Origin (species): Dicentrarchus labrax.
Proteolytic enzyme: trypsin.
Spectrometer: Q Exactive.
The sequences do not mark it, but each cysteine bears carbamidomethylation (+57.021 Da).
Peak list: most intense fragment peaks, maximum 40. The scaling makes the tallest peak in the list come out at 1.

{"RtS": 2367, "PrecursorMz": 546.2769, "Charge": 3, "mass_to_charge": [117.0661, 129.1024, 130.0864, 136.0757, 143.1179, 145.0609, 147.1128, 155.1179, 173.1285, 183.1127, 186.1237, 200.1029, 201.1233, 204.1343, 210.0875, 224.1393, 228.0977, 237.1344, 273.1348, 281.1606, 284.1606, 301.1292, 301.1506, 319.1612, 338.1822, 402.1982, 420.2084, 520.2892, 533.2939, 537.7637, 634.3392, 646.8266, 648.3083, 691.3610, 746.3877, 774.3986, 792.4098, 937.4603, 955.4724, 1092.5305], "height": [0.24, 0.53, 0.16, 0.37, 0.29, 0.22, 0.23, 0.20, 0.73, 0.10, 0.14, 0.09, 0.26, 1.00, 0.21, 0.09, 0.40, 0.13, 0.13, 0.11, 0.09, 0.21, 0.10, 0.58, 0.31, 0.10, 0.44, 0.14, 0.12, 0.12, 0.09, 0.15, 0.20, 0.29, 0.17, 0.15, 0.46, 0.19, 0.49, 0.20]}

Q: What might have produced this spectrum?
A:
#1 GSTVTVHYTGTLTN(+0.98)GK | 99%

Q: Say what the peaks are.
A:
mz,ion
204.1343,y2
173.1285,int TV-CO
319.1612,y3
129.1024,y1-H2O
955.4724,y9
792.4098,y8
420.2084,y4
228.0977,b3-H2O
136.0757,immonium Y
338.1822,int TVH
691.3610,y7
201.1233,int TV
117.0661,a2
147.1128,y1
145.0609,b2
301.1292,int HY
1092.5305,y10
937.4603,y9-H2O
130.0864,y1-NH3
646.8266,y12++
774.3986,y8-H2O
186.1237,y2-H2O
273.1348,int HY-CO
237.1344,int VH
533.2939,y5
537.7637,y10-H2O++
402.1982,y4-H2O
301.1506,y3-H2O
183.1127,int TV-H2O
634.3392,y6

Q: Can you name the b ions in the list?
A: b2.